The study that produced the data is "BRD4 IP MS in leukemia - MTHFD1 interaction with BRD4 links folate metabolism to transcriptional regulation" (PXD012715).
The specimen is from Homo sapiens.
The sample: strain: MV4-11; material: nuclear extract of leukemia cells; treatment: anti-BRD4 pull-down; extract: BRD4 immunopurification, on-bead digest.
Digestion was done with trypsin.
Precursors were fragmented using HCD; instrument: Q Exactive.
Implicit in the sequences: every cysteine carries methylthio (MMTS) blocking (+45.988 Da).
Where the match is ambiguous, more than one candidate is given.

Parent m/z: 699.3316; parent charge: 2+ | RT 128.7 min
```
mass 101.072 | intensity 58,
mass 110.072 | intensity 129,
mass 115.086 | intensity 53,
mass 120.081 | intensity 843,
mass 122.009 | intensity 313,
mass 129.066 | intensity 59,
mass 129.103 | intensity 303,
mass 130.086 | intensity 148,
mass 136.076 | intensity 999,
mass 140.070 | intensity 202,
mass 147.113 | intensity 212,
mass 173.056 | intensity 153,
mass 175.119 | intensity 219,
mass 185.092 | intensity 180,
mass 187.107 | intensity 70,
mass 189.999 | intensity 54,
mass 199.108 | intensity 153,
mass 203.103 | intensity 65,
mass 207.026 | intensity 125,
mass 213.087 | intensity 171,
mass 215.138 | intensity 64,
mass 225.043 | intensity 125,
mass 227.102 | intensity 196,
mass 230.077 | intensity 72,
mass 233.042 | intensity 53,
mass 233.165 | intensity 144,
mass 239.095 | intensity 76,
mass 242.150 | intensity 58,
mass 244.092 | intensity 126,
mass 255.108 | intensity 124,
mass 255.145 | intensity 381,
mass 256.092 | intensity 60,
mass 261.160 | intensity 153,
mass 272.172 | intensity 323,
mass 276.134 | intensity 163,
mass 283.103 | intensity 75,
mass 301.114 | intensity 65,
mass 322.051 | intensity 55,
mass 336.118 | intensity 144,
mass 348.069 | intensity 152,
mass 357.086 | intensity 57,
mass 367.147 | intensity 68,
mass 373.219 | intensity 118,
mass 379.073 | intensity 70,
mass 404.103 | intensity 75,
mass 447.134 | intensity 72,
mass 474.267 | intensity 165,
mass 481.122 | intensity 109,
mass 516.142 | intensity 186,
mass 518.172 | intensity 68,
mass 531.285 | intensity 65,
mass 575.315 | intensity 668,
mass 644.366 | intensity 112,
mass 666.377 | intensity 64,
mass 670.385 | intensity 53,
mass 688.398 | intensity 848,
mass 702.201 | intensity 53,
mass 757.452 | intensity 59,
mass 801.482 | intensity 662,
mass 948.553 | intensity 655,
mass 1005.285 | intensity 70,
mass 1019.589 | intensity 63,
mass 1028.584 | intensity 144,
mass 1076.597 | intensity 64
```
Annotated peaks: 688.398 y6, 120.081 imm. F, 575.315 y5, 801.482 y7, 948.553 y8, 255.145 y2-NH3, 272.172 y2, 122.009 a1, 175.119 y1, 185.092 int TT-H2O, 474.267 y4, 276.134 int GAF, 199.108 int TP, 173.056 int GD, 261.160 int FL, 233.165 int FL-CO, 244.092 int DGA, 207.026 b2, 373.219 y3, 230.077 int GDG, 379.073 b4, 301.114 int GDGA, 203.103 int TT, 215.138 int LT, 1019.589 y9, 129.066 int GA, 101.072 int GA-CO, 322.051 b3, 670.385 y6-H2O
Likeliest peptide: CGDGAFLLTTTPR
Chance of being right: 99%
Modified residues: only the fixed ones; Elemental formula: C59H96N16O19S2; Calculated mass: 1396.6479 Da; Explained intensity: 60%; Bonds covered: 11 of 12; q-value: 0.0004; Taxon: Homo sapiens; Observed mass: 1396.649 Da; Stretches of unproven order: C1-G2